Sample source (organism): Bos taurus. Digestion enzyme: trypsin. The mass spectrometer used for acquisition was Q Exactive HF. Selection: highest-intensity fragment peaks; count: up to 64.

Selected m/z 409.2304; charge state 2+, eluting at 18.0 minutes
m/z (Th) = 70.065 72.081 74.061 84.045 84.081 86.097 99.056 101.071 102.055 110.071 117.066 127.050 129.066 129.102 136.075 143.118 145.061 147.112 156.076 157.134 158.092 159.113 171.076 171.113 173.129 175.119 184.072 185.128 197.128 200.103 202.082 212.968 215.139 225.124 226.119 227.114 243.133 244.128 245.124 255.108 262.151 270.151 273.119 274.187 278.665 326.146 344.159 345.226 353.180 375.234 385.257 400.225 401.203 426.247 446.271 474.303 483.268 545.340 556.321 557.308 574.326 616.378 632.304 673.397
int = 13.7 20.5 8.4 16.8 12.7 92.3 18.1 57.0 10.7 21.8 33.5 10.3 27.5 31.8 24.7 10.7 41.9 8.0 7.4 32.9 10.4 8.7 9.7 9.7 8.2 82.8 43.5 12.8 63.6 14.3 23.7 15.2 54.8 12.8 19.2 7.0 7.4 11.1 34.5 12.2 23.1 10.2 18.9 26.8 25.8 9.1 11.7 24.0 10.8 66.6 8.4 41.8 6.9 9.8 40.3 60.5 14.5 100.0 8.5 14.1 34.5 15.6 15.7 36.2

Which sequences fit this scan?
GSGAAVLSR
Probability correct: 99%

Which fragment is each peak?
y1 175.119; y2 262.151; y3 375.234; y4 474.303; y5 545.340; y6 616.378; y7 673.397; b2 145.061; b3 202.082; b4 273.119; b5 344.159; y1-NH3 158.092; y2-NH3 245.124; b2-H2O 127.050; b3-H2O 184.072; b4-H2O 255.108; b5-H2O 326.146; a2 117.066; precursor-H2O^2 400.225; internal GA-CO 101.071; internal GA 129.066; internal AV-CO 143.118; internal AV 171.113; internal GAA 200.103; V immonium 72.081; L/I immonium 86.097

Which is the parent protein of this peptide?
Alpha-ketoglutarate-dependent dioxygenase alkB homolog 7, mitochondrial (ALKBH7, Q2M2S8), residues 20 to 28.

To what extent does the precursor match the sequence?
The deviation from the calculated m/z of 409.2300 is +1.1 ppm.